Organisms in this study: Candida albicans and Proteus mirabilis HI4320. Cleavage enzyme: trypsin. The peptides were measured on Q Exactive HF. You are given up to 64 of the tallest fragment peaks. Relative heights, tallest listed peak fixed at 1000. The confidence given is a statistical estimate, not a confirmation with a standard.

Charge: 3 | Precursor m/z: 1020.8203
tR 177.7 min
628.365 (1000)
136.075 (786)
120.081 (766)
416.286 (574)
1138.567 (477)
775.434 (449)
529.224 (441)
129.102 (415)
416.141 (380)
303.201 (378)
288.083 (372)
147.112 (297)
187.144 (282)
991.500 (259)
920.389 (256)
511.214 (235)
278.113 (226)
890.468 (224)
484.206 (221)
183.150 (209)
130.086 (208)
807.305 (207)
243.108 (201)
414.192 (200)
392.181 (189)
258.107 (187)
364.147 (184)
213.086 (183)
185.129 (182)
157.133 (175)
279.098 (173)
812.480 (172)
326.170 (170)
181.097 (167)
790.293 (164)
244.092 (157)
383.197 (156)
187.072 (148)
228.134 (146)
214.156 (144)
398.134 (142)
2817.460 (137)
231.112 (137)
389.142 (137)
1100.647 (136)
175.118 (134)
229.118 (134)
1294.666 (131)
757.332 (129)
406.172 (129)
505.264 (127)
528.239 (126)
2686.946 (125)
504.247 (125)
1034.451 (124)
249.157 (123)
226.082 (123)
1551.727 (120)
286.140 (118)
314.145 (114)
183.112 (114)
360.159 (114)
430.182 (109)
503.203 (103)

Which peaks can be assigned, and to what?
147.112 is y1 | 303.201 is y3 | 416.286 is y4 | 628.365 is y6 | 775.434 is y7 | 890.468 is y8 | 991.500 is y9 | 1138.567 is y10 | 1294.666 is y12 | 288.083 is b3 | 416.141 is b4 | 529.224 is b5 | 920.389 is b8 | 129.102 is y1-H2O | 130.086 is y1-NH3 | 398.134 is b4-H2O | 511.214 is b5-H2O | 790.293 is b7-NH3 | 187.072 is int. EG | 213.086 is int. PD | 229.118 is int. DI | 243.108 is int. NQ | 244.092 is int. DQ | 258.107 is int. GAE | 278.113 is int. YN | 279.098 is int. YD | 286.140 is int. EGV | 314.145 is int. NQA | 326.170 is int. PDL | 364.147 is int. FTD | 392.181 is int. LYD | 406.172 is int. YNQ | 505.264 is int. LYDI | 120.081 is Imm-F | 136.075 is Imm-Y

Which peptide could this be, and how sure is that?
DGDQLYDIIYNQAGAEGVFTDFPDLGVK
Chance of being right: 99%